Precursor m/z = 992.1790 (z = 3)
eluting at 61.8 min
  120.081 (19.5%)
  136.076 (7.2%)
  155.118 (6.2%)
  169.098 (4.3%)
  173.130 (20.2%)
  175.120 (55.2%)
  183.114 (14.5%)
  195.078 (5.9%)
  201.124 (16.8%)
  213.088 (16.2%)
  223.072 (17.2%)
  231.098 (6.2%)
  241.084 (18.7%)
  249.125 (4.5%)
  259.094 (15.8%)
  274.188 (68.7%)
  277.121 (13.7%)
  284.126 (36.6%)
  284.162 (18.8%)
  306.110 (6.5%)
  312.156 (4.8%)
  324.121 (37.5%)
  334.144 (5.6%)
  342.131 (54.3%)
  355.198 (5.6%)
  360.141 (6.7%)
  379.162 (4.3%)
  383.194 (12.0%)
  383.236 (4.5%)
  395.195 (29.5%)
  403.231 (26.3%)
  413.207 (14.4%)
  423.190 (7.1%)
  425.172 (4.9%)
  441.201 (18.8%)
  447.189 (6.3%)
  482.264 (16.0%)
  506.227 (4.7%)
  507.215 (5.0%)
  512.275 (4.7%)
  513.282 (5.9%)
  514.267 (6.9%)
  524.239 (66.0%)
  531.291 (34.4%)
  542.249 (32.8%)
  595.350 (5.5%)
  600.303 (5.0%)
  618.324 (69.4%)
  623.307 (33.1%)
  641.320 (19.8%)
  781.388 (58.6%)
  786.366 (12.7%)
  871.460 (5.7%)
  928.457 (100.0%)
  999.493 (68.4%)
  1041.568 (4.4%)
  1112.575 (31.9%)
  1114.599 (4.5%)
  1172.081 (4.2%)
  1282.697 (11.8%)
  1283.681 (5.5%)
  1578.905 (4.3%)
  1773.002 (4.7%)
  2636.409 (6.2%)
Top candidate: EETVTVYPADVVLFEGILAFYSQEVR
Conf.: probable
PTMs: none | Theoretical neutral mass: 2973.5012 Da | Mass error: +4.7 ppm | Share of listed intensity explained: 71% | Cleavages seen: 11 of 25 | Protein match: Uridine-cytidine kinase 2 (UCK2, Q9BZX2) | Organism: Homo sapiens | Precursor neutral mass: 2973.515 Da
Annotation: 120.081 [imm(F)] | 136.076 [imm(Y)] | 169.098 [int. PA] | 173.130 [int. TV-CO] | 175.120 [y_1] | 183.114 [int. TV-H2O] | 201.124 [int. TV] | 231.098 [a_2] | 241.084 [b_2-H2O] | 249.125 [int. FE-CO] | 259.094 [b_2] | 274.188 [y_2] | 277.121 [int. FE] | 284.126 [int. PAD] | 334.144 [int. FEG] | 342.131 [b_3-H2O] | 360.141 [b_3] | 379.162 [int. YSQ] | 383.194 [int. PADV] | 403.231 [y_3] | 441.201 [b_4-H2O] | 447.189 [int. YPAD] | 482.264 [int. PADVV] | 513.282 [y_4-H2O] | 514.267 [y_4-NH3] | 531.291 [y_4] | 542.249 [b_5-H2O] | 595.350 [int. PADVVL] | 618.324 [y_5] | 641.320 [b_6-H2O] | 781.388 [y_6] | 928.457 [y_7] | 999.493 [y_8] | 1112.575 [y_9]

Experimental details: Organism: Homo sapiens. The digest was prepared with trypsin. The fragments were produced by HCD.